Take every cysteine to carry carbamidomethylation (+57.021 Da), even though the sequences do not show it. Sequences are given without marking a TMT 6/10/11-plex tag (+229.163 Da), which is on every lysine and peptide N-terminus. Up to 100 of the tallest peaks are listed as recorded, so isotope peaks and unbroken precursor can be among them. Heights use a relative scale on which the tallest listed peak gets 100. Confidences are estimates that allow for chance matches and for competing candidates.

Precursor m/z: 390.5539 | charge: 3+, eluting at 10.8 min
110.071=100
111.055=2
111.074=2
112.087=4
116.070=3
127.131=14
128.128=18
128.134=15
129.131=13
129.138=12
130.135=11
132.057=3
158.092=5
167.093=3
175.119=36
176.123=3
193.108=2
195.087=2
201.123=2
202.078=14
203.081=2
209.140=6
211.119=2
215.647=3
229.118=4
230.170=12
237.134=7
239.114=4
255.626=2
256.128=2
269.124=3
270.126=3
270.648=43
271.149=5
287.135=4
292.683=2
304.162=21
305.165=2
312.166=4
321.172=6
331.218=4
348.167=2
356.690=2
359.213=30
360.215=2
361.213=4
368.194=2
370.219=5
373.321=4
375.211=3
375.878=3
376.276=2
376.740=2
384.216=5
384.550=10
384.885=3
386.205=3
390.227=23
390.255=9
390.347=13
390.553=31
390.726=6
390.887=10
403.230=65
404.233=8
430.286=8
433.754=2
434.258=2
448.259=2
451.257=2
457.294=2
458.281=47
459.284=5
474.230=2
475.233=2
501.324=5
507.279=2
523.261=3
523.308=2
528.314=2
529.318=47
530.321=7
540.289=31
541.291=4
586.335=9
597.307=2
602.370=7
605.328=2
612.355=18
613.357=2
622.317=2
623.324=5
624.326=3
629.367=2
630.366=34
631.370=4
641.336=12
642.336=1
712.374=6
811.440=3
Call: EVATHVER
Probability: 99%
PTMs: only the fixed ones; Formula: C47[13C]4H85N14[15N]O16; Calculated monoisotopic mass: 1168.6403 Da; Explained intensity: 84%; Bond coverage: 7 of 7; Residues whose order the peaks leave open: none
Fragment annotation: 110.071: H immonium | 111.074: H immonium iso1 | 112.087: R-17 immonium | 127.131: reporter | 128.128: reporter | 128.134: reporter | 129.131: reporter | 129.138: reporter | 130.135: reporter | 158.092: y1-17 | 175.119: y1 | 176.123: y1 iso1 | 201.123: int(VE-28) | 209.140: int(HV-28) | 211.119: int(TH-28) | 229.118: int(VE) | 230.170: intact tag | 237.134: int(HV) | 239.114: int(TH) | 270.648: y4^2+ | 271.149: y4^2+ iso1 | 287.135: y2-17 | 304.162: y2 | 305.165: y2 iso1 | 312.166: y5-18^2+ | 321.172: y5^2+ | 331.218: a1 | 356.690: y6^2+ | 359.213: b1 | 360.215: b1 iso1 | 375.211: b5-18^2+ | 384.216: b5^2+ | 384.550: parent-18^3+ | 384.885: parent-18^3+ iso1 | 386.205: y3-17 | 390.553: parent^3+ | 390.887: parent^3+ iso1 | 403.230: y3 | 404.233: y3 iso1 | 430.286: a2 | 433.754: b6^2+ | 434.258: b6^2+ iso1 | 458.281: b2 | 459.284: b2 iso1 | 501.324: a3 | 523.261: y4-17 | 529.318: b3 | 530.321: b3 iso1 | 540.289: y4 | 541.291: y4 iso1 | 602.370: a4 | 612.355: b4-18 | 613.357: b4-18 iso1 | 623.324: y5-18 | 624.326: y5-18 iso1 | 630.366: b4 | 631.370: b4 iso1 | 641.336: y5 | 642.336: y5 iso1 | 712.374: y6 | 811.440: y7

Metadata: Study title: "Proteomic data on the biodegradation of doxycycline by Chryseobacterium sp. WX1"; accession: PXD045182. The sample was obtained from Chryseobacterium sp. P567. Cells lysed in 8 M urea/1% SDS with sonication, BCA quantified, reduced, alkylated, digested; peptides TMT-labelled, pooled, fractionated by high-pH C18 UPLC; fractions analysed on Orbitrap Exploris 480. Conditions of this sample: strain: WX1; material: cells; time: 24 h; medium: doxycycline degradation medium. Digested with trypsin. Instrument and fragmentation method: Orbitrap Exploris 480, HCD.